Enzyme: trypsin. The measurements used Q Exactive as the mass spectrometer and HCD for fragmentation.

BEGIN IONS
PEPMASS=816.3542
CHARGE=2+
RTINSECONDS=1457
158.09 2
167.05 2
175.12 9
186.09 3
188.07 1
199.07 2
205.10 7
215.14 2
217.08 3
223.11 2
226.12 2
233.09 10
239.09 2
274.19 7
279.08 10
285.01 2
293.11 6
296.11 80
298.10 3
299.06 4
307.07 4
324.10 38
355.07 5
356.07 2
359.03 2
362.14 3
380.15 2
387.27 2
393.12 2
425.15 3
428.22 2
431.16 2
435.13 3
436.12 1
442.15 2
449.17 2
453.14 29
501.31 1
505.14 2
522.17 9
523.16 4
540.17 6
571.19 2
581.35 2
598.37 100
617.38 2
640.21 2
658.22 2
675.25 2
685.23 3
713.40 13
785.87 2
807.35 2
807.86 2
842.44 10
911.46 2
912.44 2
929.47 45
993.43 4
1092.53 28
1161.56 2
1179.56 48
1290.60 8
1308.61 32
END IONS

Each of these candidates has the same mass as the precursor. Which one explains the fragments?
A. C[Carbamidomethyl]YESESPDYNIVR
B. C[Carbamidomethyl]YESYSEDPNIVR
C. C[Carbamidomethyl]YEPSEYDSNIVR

Candidate B. Match counts for b and y ions: 10 for A, 14 for B and 8 for C.

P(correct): 99%
Fragment annotation:
m/z 158.09: y1-NH3
m/z 175.12: y1
m/z 199.07: int ES-H2O
m/z 217.08: int ES
m/z 274.19: y2
m/z 293.11: int YE
m/z 296.11: a2
m/z 324.10: b2
m/z 362.14: int YES-H2O
m/z 380.15: int YES
m/z 387.27: y3
m/z 425.15: a3
m/z 435.13: b3-H2O
m/z 453.14: b3
m/z 501.31: y4
m/z 522.17: b4-H2O
m/z 540.17: b4
m/z 581.35: y5-NH3
m/z 598.37: y5
m/z 685.23: b5-H2O
m/z 713.40: y6
m/z 807.35: precursor-H2O++
m/z 842.44: y7
m/z 911.46: y8-H2O
m/z 912.44: y8-NH3
m/z 929.47: y8
m/z 1092.53: y9
m/z 1161.56: y10-H2O
m/z 1179.56: y10
m/z 1290.60: y11-H2O
m/z 1308.61: y11